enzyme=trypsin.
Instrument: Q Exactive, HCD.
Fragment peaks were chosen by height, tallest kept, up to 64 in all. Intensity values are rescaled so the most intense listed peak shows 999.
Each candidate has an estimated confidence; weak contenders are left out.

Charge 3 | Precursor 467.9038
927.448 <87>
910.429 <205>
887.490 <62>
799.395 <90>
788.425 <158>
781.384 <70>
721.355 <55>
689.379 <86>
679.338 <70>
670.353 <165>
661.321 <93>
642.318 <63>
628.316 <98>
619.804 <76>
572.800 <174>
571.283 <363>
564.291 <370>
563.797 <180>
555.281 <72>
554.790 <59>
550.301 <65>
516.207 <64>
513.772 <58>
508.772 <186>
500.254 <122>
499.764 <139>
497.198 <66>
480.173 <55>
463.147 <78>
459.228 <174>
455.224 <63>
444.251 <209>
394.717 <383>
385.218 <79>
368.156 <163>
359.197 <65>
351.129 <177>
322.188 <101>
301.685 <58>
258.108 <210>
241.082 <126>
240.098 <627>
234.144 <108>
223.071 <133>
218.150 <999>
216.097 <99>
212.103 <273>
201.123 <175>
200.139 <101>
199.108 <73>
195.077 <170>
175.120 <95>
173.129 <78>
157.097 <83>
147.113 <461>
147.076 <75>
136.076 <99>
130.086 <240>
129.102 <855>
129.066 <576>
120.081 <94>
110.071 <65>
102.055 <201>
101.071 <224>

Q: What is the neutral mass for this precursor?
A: In daltons, 1400.690, from (m/z − 1.00728) × 3.

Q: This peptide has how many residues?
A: 12 residues.

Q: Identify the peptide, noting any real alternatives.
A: EQQEVADRLDAK
Est. probability: 0.99

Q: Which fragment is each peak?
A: 101.071: immonium Q | 102.055: a1 | 129.102: y1-H2O | 130.086: y1-NH3 | 147.113: y1 | 200.139: y2-H2O | 201.123: y2-NH3 | 218.150: y2 | 240.098: b2-H2O | 241.082: b2-NH3 | 258.108: b2 | 301.685: y5++ | 359.197: y6++ | 368.156: b3-H2O | 385.218: internal DRL | 394.717: y7++ | 444.251: y8++ | 497.198: b4-H2O | 499.764: y9-H2O++ | 500.254: y9-NH3++ | 508.772: y9++ | 563.797: y10-H2O++ | 564.291: y10-NH3++ | 572.800: y10++ | 628.316: y11-NH3++ | 788.425: y7 | 887.490: y8

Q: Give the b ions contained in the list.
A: b2.

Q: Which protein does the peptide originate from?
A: Serine hydrolase RBBP9 (Rbbp9, O88851), residues 145 to 156.

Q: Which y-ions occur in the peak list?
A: y1, y2, y5, y6, y7, y8, y9 and y10.

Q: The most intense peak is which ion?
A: m/z 218.150 is y2: the last 2 residues (AK), charge 1+.